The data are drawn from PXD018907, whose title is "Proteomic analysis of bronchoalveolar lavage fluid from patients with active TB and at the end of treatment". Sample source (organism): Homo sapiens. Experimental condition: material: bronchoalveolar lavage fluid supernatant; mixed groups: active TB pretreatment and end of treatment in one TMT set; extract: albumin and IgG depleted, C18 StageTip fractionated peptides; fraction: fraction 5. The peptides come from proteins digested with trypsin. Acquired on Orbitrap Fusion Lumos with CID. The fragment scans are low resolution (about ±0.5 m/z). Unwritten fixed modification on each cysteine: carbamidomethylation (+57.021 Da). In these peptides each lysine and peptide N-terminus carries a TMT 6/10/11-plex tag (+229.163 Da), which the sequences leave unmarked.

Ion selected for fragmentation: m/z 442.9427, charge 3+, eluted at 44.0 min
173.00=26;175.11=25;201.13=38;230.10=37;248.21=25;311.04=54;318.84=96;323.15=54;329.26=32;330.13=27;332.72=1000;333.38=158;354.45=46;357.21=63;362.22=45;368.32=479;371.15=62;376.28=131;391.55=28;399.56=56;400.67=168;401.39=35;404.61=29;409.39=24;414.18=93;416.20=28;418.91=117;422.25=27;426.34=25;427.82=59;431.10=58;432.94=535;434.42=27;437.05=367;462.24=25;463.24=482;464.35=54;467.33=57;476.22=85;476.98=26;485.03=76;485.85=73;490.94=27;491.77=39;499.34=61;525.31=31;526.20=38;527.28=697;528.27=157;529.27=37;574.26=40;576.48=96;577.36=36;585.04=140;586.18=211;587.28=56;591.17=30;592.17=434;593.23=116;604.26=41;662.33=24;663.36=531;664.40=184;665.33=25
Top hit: IAIHAESK
Match probability: 0.99
Close rivals: none close
Modifications: only the fixed ones
Calculated mass: 1325.8073 Da
Error: -0.8 ppm
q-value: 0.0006
Observed mass: 1325.806 Da
Termini: one end was not made by the enzyme
Stretches of unproven order: I1-A2
Assignments:
173.00=26 [none];175.11=25 [none];201.13=38 [none];230.10=37 [none];248.21=25 [none];311.04=54 [none];318.84=96 [none];323.15=54 [none];329.26=32 [none];330.13=27 [none];332.72=1000 [none];333.38=158 [none];354.45=46 [none];357.21=63 [none];362.22=45 [none];368.32=479 [b5++];371.15=62 [none];376.28=131 [y1];391.55=28 [none];399.56=56 [none];400.67=168 [y5++];401.39=35 [none];404.61=29 [none];409.39=24 [none];414.18=93 [b2];416.20=28 [none];418.91=117 [none];422.25=27 [none];426.34=25 [none];427.82=59 [none];431.10=58 [none];432.94=535 [b6++];434.42=27 [none];437.05=367 [precursor-H2O+++];462.24=25 [none];463.24=482 [y2];464.35=54 [y2 isotope];467.33=57 [none];476.22=85 [b7++];476.98=26 [none];485.03=76 [none];485.85=73 [none];490.94=27 [none];491.77=39 [none];499.34=61 [a3];525.31=31 [none];526.20=38 [none];527.28=697 [b3];528.27=157 [b3 isotope];529.27=37 [none];574.26=40 [y3-H2O];576.48=96 [none];577.36=36 [none];585.04=140 [none];586.18=211 [none];587.28=56 [none];591.17=30 [none];592.17=434 [y3];593.23=116 [y3 isotope];604.26=41 [none];662.33=24 [none];663.36=531 [y4];664.40=184 [none];665.33=25 [none]